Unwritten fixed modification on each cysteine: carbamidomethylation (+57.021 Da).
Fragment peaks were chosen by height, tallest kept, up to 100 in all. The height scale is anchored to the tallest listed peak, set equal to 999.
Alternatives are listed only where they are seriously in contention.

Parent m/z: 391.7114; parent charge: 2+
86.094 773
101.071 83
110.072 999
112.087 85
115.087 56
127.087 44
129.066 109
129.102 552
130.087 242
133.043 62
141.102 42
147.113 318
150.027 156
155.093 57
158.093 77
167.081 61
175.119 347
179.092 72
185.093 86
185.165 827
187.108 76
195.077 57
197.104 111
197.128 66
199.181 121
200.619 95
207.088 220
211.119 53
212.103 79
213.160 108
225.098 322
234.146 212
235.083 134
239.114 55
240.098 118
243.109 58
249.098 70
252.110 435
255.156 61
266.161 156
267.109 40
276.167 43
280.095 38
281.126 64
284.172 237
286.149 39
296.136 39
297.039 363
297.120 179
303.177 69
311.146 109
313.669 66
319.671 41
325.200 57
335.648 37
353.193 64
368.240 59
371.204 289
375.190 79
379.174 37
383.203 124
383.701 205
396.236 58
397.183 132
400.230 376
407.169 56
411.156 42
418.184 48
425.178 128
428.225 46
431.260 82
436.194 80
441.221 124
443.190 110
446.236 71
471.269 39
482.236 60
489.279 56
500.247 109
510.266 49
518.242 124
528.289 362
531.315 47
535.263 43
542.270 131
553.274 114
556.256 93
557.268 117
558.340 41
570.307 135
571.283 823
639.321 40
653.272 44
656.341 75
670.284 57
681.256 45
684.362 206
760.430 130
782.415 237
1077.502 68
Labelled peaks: y1 +K 147.113 | y2 +S 234.146 | y5 +PSI 531.315 | y5^2 266.161 | b2 +HN 252.110 | b4 +PS 436.194 | y1-18 129.102 | y1-17 130.087 | b2-17 235.083 | b4-18 418.184 | p-17^2 383.203 | p 782.415 | imm. L/I 86.094 | imm. H 110.072
Leading candidate: HNPSISK - high, 95%
Modifications: none
Elemental formula: C33H55N11O11
Matched intensity: 30%
Bond coverage: 4 of 6
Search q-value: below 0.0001
Observed mass: 781.408 Da
Residues whose order the peaks leave open: H1-N2, P3-S4

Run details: Recorded for this sample: organism: Cuerna striata; material: spermatostyles (pooled from several males); extract: SDS-PAGE gel slice, in-gel tryptic digest; fraction: gel slice 2. The sample was digested using trypsin. Instrument | Orbitrap Fusion Lumos.